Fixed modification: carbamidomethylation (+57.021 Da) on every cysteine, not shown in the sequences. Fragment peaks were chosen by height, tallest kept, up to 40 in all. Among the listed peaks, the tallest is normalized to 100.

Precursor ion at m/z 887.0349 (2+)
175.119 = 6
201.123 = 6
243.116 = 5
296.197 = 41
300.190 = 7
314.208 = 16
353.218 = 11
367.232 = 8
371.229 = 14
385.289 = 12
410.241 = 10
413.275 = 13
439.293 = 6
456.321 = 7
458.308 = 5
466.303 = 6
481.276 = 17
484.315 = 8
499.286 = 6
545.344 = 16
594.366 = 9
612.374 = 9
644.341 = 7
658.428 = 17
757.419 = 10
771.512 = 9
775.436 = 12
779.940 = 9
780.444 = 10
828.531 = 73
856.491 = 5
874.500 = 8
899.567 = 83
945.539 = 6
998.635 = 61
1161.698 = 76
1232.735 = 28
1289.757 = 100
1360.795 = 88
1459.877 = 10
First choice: LSLVAGAYVAGLISALVR
Estimated confidence: 99%
Also possible: none in contention
Elemental formula: C82H141N21O22; Monoisotopic mass: 1772.0560 Da; Bond coverage: 14 of 17
Marked peaks:
| m/z | ion |
|---|---|
| 175.119 | y1 |
| 201.123 | b2 |
| 296.197 | b3-H2O |
| 300.190 | internal SLV |
| 314.208 | b3 |
| 371.229 | internal SLVA |
| 413.275 | b4 |
| 456.321 | a5 |
| 458.308 | y4 |
| 466.303 | b5-H2O |
| 484.315 | b5 |
| 545.344 | y5 |
| 594.366 | b7-H2O |
| 612.374 | b7 |
| 658.428 | y6 |
| 757.419 | b8-H2O |
| 771.512 | y7 |
| 775.436 | b8 |
| 828.531 | y8 |
| 856.491 | b9-H2O |
| 874.500 | b9 |
| 899.567 | y9 |
| 945.539 | b10 |
| 998.635 | y10 |
| 1161.698 | y11 |
| 1232.735 | y12 |
| 1289.757 | y13 |
| 1360.795 | y14 |

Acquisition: Conditions of this sample: run type: standard. Fragmentation used: HCD. The peptides are synthetic standards.